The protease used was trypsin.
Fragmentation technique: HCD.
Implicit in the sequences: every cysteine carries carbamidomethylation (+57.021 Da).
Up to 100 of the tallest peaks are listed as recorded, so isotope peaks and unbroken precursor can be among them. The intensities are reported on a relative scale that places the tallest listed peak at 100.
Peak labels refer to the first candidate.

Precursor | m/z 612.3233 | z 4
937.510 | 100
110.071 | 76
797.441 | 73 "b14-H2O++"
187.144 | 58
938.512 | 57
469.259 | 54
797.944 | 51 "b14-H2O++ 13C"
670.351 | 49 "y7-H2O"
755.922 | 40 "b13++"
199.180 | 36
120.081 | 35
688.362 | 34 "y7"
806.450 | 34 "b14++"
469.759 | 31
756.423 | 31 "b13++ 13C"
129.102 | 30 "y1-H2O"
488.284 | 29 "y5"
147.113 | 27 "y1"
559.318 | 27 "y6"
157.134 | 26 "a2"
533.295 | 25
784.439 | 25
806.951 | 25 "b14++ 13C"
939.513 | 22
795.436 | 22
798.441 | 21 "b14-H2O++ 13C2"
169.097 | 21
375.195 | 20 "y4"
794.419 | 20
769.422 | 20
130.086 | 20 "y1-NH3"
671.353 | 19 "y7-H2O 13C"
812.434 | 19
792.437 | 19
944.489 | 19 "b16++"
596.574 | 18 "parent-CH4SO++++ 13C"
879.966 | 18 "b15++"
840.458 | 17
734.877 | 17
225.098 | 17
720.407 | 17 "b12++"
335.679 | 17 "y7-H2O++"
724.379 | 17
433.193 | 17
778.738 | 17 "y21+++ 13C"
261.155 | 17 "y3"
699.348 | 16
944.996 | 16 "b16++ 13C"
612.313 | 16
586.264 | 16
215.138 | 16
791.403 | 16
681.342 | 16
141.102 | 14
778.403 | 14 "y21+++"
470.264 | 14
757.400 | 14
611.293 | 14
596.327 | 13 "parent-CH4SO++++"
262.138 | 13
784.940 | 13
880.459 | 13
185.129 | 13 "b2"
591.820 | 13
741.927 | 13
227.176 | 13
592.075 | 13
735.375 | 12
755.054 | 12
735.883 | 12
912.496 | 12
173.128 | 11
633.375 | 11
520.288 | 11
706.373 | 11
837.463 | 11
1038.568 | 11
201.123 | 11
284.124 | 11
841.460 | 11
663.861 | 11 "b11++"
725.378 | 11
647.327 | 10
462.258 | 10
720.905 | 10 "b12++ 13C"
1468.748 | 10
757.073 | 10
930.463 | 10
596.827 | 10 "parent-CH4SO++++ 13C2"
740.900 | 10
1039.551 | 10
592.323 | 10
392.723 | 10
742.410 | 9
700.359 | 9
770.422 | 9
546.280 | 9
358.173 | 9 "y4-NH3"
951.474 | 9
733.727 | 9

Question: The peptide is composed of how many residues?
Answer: The peptide has 22 residues.

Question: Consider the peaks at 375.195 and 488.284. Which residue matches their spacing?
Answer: The residue mass of leucine or isoleucine (L/I) is 113.084, which matches the gap of 113.089.

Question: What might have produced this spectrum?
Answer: LADLMERDRLLLATM[+15.9949]EALNGGK
Est. probability: 99%
Further peaks fit a co-eluting peptide: LLSHCLLVTLASHHPADFTPAVHASLDK/5 at m/z 610.92, with b2 = 227.176 | y2 = 262.138 | y4 = 462.258 | y5 = 533.295 | b5 = 611.293 | b6 = 724.379 | y7 = 769.422 | b7 = 837.463 | y8 = 840.458 | y9 = 937.510 | y14 = 1468.748